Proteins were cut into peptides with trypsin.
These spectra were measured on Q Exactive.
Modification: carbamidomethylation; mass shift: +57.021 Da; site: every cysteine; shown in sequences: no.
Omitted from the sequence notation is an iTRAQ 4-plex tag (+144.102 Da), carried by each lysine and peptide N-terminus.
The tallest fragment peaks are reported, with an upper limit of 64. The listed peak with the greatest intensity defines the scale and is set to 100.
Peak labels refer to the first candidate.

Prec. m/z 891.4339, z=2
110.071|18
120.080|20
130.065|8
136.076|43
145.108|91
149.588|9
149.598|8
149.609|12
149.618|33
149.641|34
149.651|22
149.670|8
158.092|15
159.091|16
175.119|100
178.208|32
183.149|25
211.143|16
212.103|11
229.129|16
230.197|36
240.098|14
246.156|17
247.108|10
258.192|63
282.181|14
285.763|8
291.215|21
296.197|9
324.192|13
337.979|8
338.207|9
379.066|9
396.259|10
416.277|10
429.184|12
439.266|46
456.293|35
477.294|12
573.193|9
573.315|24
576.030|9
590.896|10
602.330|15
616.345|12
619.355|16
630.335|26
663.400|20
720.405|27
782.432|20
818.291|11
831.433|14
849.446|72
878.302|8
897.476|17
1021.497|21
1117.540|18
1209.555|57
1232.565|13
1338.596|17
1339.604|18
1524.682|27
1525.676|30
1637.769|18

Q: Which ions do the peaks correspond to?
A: 136.076 is immonium Y, 145.108 is tag ion, 158.092 is y1-NH3, 159.091 is immonium W, 175.119 is y1, 183.149 is internal PL-CO, 211.143 is internal PL, 229.129 is y2-NH3, 230.197 is a1, 246.156 is y2, 258.192 is b1, 282.181 is internal PLA, 416.277 is a2, 439.266 is y4-NH3, 456.293 is y4, 573.315 is b3, 602.330 is y5-NH3, 619.355 is y5, 630.335 is b4, 720.405 is y6, 831.433 is y7-H2O, 849.446 is y7, 1021.497 is y9, 1209.555 is y11, 1338.596 is y12, 1339.604 is y12+i, 1524.682 is y13, 1525.676 is y13+i

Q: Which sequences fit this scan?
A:
  LWEGMGDETYPLAR (99%)

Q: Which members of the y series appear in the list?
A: y1, y2, y4, y5, y6, y7, y9, y11, y12 and y13.

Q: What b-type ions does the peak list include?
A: b1, b3 and b4.

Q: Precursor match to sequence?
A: Calculated m/z: 891.4361; error: -2.4 ppm.